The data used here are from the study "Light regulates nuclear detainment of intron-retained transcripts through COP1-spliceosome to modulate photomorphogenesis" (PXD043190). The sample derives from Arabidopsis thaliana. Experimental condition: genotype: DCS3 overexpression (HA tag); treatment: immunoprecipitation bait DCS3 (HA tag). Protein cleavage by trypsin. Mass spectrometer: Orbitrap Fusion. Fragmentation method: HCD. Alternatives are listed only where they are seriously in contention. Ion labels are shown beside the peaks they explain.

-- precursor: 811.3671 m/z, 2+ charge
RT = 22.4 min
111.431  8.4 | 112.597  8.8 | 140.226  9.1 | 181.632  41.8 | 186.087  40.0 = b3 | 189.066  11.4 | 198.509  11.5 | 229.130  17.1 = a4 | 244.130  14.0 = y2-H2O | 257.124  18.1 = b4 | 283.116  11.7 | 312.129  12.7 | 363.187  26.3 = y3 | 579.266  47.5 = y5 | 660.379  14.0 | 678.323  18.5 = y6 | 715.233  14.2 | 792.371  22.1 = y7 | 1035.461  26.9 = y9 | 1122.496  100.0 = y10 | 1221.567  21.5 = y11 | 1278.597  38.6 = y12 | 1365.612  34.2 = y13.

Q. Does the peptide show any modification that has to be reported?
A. Nope.

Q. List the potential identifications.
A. GGAASGVSDQNVSETDK
Certainty: 0.99
Other possibilities: -

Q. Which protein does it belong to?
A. Conserved oligomeric Golgi complex subunit 2 (COG2, F4JRR1), residues 693 to 709; number of other genes with the same peptide: 2.

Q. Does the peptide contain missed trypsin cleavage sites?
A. None were missed.